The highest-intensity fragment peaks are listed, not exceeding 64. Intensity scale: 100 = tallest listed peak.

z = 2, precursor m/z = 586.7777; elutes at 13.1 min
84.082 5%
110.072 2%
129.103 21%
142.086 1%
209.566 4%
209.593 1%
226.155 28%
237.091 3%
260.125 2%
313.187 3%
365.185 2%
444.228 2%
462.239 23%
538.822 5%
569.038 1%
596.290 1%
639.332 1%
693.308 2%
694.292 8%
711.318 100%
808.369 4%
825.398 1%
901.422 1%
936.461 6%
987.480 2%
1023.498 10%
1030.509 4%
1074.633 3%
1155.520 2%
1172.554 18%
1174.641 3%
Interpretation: NPRNNDPKSM (99%)
Mods: none
Calculated monoisotopic mass: 1171.5404 Da
Precursor error: +0.4 ppm
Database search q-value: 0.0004
Precursor neutral mass: 1171.541 Da
Order taken from the database: N1-N5
Fragment matches:
84.082 5% "K-NH3 immonium"
110.072 2% "?"
129.103 21% "?"
142.086 1% "?"
209.566 4% "?"
209.593 1% "?"
226.155 28% "PK internal"
237.091 3% "y2+"
260.125 2% "?"
313.187 3% "PKS internal"
365.185 2% "y3+"
444.228 2% "y4-H2O+"
462.239 23% "y4+"
538.822 5% "?"
569.038 1% "?"
596.290 1% "b5+"
639.332 1% "?"
693.308 2% "b6-H2O+"
694.292 8% "b6-NH3+"
711.318 100% "b6+"
808.369 4% "b7+"
825.398 1% "?"
901.422 1% "?"
936.461 6% "b8+"
987.480 2% "?"
1023.498 10% "b9+"
1030.509 4% "?"
1074.633 3% "?"
1155.520 2% "?"
1172.554 18% "precursor+"
1174.641 3% "?"

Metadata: Sample from Homo sapiens. Sample conditions: material: lung tumor tissue; clinical group: non-small cell lung carcinoma; extract: MHC class I immunoprecipitation (W6/32), eluted peptides. No protease digestion was performed before the peptides were measured. What were the spectra measured on? orbitrap.